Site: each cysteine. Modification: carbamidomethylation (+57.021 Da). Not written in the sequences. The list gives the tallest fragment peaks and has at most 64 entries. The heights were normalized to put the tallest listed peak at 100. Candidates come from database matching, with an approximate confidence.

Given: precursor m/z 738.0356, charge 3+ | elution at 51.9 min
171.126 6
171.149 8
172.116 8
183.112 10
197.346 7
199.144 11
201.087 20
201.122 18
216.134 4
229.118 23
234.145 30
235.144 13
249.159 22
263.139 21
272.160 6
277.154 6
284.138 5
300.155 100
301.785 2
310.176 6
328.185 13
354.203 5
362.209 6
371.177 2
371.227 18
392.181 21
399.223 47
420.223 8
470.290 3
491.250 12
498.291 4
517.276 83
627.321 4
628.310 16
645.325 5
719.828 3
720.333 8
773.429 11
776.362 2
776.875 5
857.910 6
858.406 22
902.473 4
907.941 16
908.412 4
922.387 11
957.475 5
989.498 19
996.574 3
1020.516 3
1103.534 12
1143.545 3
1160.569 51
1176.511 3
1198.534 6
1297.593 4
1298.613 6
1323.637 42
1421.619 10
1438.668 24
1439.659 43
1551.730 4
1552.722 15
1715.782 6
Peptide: VAEVVYIDYGNSEKQPWSK (secure)
Modifications: none
Formula: C101H150N24O32
Error: +0.1 ppm
Intensity explained: 83%
From protein: Probable endonuclease LCL3 (SMACR_05033, A0A8S9A2R0)
Species: Sordaria macrospora
Order not fixed by the main ion series: V1-E3, S18-K19
Assigned peaks: 234.145 -> y2; 420.223 -> y3; 517.276 -> y4; 645.325 -> y5; 773.429 -> y6; 902.473 -> y7; 989.498 -> y8; 1103.534 -> y9; 1160.569 -> y10; 1323.637 -> y11; 1438.668 -> y12; 719.828 -> y12^2; 1551.730 -> y13; 776.362 -> y13^2; 857.910 -> y14^2; 300.155 -> b3; 399.223 -> b4; 498.291 -> b5; 1439.659 -> b13; 216.134 -> y2-H2O; 627.321 -> y5-H2O; 628.310 -> y5-NH3; 1143.545 -> y10-NH3; 1421.619 -> y12-NH3; 272.160 -> a3; 371.227 -> a4; 171.149 -> int. VV-CO; 199.144 -> int. VV; 201.087 -> int. AE; 201.122 -> int. EV-CO; 229.118 -> int. EV; 235.144 -> int. VY-CO; 249.159 -> int. YI-CO; 263.139 -> int. VY; 277.154 -> int. YI; 284.138 -> int. PW; 310.176 -> int. EVV-H2O; 328.185 -> int. EVV; 362.209 -> int. VVY; 392.181 -> int. YID; 491.250 -> int. EVVY

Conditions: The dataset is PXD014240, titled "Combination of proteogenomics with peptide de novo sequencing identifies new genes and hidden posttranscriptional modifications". Source species: Sordaria macrospora. Sample conditions: strain: R19027 (wild type); genotype: wild type; genome: PRJNA391581; material: mycelium; time: 7 days; medium: BMM liquid medium; method: trypsin digestion, pH 8. The proteins underwent trypsin digestion.